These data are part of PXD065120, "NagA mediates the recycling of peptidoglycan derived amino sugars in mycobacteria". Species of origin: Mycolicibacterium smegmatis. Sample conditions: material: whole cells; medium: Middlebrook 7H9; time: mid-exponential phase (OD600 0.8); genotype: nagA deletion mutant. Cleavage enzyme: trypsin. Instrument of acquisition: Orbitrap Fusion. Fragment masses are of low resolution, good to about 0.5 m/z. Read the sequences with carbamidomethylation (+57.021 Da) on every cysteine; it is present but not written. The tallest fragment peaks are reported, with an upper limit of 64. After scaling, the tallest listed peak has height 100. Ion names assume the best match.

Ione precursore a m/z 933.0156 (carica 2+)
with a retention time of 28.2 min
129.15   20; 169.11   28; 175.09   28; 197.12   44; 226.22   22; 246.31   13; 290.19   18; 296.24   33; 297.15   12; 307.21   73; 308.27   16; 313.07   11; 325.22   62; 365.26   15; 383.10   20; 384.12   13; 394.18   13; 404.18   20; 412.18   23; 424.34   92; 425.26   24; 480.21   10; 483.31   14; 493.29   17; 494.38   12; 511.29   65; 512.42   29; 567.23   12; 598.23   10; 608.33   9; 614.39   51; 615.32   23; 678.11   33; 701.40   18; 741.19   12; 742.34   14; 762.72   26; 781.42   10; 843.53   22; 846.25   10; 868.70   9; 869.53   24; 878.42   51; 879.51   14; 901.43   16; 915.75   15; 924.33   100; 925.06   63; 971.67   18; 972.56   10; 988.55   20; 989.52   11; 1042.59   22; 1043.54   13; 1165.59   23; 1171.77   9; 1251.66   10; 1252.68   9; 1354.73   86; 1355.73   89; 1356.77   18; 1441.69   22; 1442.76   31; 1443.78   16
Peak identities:
* 175.09 = y(1)+
* 226.22 = b(2)+
* 246.31 = y(2)+
* 307.21 = b(3)-H2O+
* 325.22 = b(3)+
* 404.18 = y(4)+
* 424.34 = b(4)+
* 425.26 = b(4)+ iso1
* 483.31 = a(5)+
* 493.29 = b(5)-H2O+
* 511.29 = b(5)+
* 512.42 = b(5)+ iso1
* 608.33 = b(6)+
* 614.39 = y(6)+
* 615.32 = y(6)+ iso1
* 678.11 = y(13)++
* 742.34 = y(7)+
* 843.53 = y(8)+
* 924.33 = prec-H2O++
* 971.67 = y(9)+
* 972.56 = y(9)+ iso1
* 1042.59 = y(10)+
* 1043.54 = y(10)+ iso1
* 1251.66 = b(12)+
* 1252.68 = b(12)+ iso1
* 1354.73 = y(13)+
* 1355.73 = y(13)+ iso1
* 1441.69 = y(14)+
Proposed peptides:
#1 KPVVSPSQAQTQPIASAR (firm)
Modified residues: none; Monoisotopic mass: 1864.0167 Da; Precursor error: -0.0 ppm; Backbone bonds with an ion: 13 of 17; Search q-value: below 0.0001; Source protein: Cell division protein FtsZ (ftsZ, I7GBM4); Position in protein: 343-360; Measured neutral mass: 1864.017 Da